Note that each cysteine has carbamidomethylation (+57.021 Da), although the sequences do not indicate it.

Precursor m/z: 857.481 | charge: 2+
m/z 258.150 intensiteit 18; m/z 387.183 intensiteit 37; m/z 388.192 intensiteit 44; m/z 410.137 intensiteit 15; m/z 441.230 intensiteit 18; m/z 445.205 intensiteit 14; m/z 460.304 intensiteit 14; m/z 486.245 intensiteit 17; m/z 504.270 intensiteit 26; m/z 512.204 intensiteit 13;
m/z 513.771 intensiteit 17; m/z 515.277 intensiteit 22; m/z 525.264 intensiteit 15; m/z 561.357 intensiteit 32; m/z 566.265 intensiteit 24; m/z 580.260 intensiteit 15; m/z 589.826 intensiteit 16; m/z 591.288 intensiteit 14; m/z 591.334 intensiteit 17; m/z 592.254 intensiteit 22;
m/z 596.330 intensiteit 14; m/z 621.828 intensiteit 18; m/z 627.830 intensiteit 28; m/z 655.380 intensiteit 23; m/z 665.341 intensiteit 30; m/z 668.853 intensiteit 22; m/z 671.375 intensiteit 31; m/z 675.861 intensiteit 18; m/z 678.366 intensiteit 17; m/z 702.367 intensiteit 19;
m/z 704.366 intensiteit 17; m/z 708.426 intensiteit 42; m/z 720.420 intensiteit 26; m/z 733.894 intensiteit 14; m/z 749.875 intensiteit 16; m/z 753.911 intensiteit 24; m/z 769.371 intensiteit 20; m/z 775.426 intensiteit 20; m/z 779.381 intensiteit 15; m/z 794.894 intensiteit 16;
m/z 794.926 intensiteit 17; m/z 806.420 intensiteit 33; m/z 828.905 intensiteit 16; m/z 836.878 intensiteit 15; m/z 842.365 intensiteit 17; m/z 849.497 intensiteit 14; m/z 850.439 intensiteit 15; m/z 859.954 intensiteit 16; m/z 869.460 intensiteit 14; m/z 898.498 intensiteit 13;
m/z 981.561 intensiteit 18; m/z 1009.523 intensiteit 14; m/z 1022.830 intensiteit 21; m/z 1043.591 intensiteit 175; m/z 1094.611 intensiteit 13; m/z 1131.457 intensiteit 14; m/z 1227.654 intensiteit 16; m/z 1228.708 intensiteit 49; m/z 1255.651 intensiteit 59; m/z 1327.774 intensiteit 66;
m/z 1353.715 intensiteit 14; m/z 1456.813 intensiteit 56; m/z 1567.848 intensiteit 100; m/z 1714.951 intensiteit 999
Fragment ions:
m/z 387.183: b(4)
m/z 460.304: y(4)
m/z 525.264: b(6)-H2O
m/z 561.357: y(5)
m/z 627.830: b(12)^2
m/z 655.380: y(12)-H2O^2
m/z 668.853: b(13)-NH3^2
m/z 671.375: b(7)
m/z 708.426: y(6)
m/z 733.894: b(14)^2
m/z 775.426: b(15)-H2O^2
m/z 869.460: b(9)
m/z 1043.591: y(9)
m/z 1228.708: y(11)
m/z 1327.774: y(12)
m/z 1353.715: b(13)
m/z 1456.813: y(13)
m/z 1567.848: b(15)
Best hit: TGVEVGKPTHFTVLTK
Estimated confidence: 99%
Competing matches: n/a
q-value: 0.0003
From protein: Filamin-C (Flnc, Q8VHX6)
Position in protein: 881-896
Protein's organism: Mus musculus
Precursor neutral mass: 1712.947 Da
Residues the ladder does not order: T1-V3, G6-K7, P8-T9

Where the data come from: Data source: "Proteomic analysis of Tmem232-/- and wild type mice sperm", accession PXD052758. Sample origin: Mus musculus. Conditions of this sample: material: sperm from caudal epididymis; time: 8 weeks old; multiplexed genotypes: Tmem232 knockout and wild type. The peptides come from proteins digested with trypsin. The instrument was timsTOF Pro. Multiply charged fragments may be listed at their singly charged m/z, since the data were charge-deconvoluted.